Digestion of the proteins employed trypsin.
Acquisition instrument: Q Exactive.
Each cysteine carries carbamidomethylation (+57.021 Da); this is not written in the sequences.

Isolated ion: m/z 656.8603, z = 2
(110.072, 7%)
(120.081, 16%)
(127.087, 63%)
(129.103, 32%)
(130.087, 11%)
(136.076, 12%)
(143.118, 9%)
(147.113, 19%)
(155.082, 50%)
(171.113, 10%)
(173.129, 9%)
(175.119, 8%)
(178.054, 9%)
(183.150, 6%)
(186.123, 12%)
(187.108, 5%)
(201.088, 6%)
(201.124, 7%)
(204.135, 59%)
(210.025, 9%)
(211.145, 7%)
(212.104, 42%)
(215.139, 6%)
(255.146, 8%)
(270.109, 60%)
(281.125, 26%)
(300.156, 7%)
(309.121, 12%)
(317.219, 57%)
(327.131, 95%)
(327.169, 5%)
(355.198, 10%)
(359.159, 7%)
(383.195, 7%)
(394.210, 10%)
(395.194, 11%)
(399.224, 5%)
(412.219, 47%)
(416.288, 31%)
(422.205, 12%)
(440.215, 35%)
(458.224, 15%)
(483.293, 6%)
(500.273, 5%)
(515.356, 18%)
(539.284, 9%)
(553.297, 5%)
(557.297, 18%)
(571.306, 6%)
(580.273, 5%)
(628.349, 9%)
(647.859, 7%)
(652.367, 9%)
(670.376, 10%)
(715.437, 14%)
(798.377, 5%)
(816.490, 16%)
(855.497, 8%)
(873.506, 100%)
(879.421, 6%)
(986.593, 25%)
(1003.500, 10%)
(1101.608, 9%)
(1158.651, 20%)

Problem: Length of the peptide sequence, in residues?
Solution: A total of 14 residues.

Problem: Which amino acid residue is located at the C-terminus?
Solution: Lysine, written K.

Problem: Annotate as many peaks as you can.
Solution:
147.113	y1 +K
204.135	y2 +G
317.219	y3 +L
416.288	y4 +V
515.356	y5 +V
715.437	y7 +AE
816.490	y8 +T
873.506	y9 +G
986.593	y10 +I
1101.608	y11 +D
628.349	y13++ +PG
155.082	b2 +GP
212.104	b3 +G
327.131	b4 +D
440.215	b5 +I
129.103	y1-H2O
130.087	y1-NH3
186.123	y2-H2O
187.108	y2-NH3
855.497	y9-H2O
571.306	y12-NH3++
309.121	b4-H2O
422.205	b5-H2O
580.273	b7-H2O
879.421	b10-H2O
127.087	a2
412.219	a5
647.859	p-H2O++
143.118	internal IG-CO
171.113	internal IG
201.088	internal AE
270.109	internal PGD
300.156	internal AEV
359.159	internal GTAE
383.195	internal PGDI
399.224	internal AEVV

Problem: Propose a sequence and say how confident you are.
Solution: GPGDIGTAEVVLGK
How sure: high

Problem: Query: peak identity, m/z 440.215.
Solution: The ion b5 gives the peak at m/z 440.215; it corresponds to the first 5 residues (GPGDI), charge 1+.

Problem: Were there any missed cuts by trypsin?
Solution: None were missed.

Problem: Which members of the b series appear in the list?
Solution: b2, b3, b4 and b5.